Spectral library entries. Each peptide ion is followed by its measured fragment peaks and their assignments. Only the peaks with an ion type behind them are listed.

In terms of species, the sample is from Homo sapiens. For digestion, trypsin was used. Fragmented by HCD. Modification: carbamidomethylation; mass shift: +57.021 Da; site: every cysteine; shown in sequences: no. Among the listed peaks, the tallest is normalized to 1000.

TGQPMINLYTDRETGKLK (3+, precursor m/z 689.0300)
- 101.071|524 immonium Q
- 104.053|46 immonium M
- 129.102|76 y1-H2O
- 130.086|24 y1-NH3
- 131.081|61 a2
- 136.075|116 immonium Y
- 147.112|61 y1
- 159.076|205 b2
- 186.087|62 int. GQ
- 186.123|56 int. GK
- 201.105|31 int. PM-CO
- 228.133|21 int. IN
- 229.100|53 int. PM
- 259.139|57 a3
- 260.196|27 y2
- 269.123|22 b3-H2O
- 287.134|193 b3
- 342.183|19 int. PMI
- 593.651|181 y15+++
- 605.823|21 y10++
- 662.364|38 y11++
- 683.351|24 parent-NH3+++
- 719.385|109 y12++
- 775.927|119 y13++
- 841.447|67 y14++
- 880.965|56 y15-H2O++
- 889.973|1000 y15++
- 945.494|31 y16-NH3++
- 982.512|24 y17++
Match confidence: 0.99

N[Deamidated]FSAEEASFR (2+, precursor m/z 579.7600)
- 120.081|215 immonium F
- 131.082|59 int. SA-CO
- 159.077|58 int. SA
- 175.120|114 y1
- 201.087|27 int. AE
- 235.109|1000 a2
- 263.104|227 b2
- 322.189|31 y2
- 332.125|182 b3-H2O
- 350.134|79 b3
- 403.161|59 b4-H2O
- 409.222|82 y3
- 439.704|21 y8-H2O++
- 480.257|216 y4
- 609.300|294 y5
- 720.328|30 y6-H2O
- 738.346|440 y6
- 809.380|360 y7
- 878.400|60 y8-H2O
- 896.414|730 y8
Match confidence: 0.99

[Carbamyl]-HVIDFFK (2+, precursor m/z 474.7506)
- 110.071|663 immonium H
- 120.081|1000 immonium F
- 129.102|347 y1-H2O
- 130.086|388 y1-NH3
- 147.113|421 y1
- 153.077|351 a1
- 181.072|317 b1
- 185.165|52 int. VI-CO
- 213.160|44 int. VI
- 229.118|64 int. ID
- 252.146|16 a2
- 267.149|82 int. FF-CO
- 276.171|60 y2-H2O
- 277.156|11 y2-NH3
- 280.141|149 b2
- 294.181|310 y2
- 295.144|19 int. FF
- 328.187|148 int. VID
- 376.202|70 y6-NH3++
- 393.225|14 b3
- 410.173|19 int. DFF
- 441.250|177 y3
- 508.251|75 b4
- 539.253|10 y4-NH3
- 556.277|114 y4
- 669.361|121 y5
- 768.430|89 y6
Match confidence: 0.99